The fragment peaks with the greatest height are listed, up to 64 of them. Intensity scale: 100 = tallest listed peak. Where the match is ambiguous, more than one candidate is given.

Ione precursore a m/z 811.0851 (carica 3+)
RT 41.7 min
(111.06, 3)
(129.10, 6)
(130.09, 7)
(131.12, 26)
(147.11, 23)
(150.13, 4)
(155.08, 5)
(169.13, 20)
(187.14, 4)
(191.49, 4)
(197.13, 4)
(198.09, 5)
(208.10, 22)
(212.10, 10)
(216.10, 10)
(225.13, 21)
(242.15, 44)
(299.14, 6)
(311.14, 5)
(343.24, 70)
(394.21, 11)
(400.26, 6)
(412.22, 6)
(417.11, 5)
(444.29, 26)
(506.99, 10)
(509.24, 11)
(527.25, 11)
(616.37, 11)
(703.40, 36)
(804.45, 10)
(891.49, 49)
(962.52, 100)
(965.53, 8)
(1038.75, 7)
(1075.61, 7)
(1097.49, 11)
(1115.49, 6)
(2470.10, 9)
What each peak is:
  147.11 y(1) +K
  343.24 y(3) +PV
  444.29 y(4) +T
  616.37 y(6) +AT
  703.40 y(7) +S
  804.45 y(8) +T
  891.49 y(9) +S
  962.52 y(10) +A
  1075.61 y(11) +I
  242.15 b(2) +LQ
  129.10 y(1)-H2O
  130.09 y(1)-NH3
  394.21 y(8)-NH3++
  225.13 b(2)-NH3
  155.08 int PG
  169.13 int PV-CO
  197.13 int PV
  198.09 int NT-H2O
  212.10 int PGG
  216.10 int NT
  299.14 int PGGS
  412.22 int PGGSL
  527.25 int PGGSLN(+0.98)
Assignment: LQPGGSLN(+0.98)ANTSNTIASTSATTPVK
P(correct): 30%
Also possible: LQPGGSLNAN(+0.98)TSNTIASTSATTPVK 30%; LQPGGSLNANTSN(+0.98)TIASTSATTPVK 30%
Taxon: Homo sapiens

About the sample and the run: The sample derives from Homo sapiens. The enzyme used for digestion was trypsin. Fragmentation was done with HCD.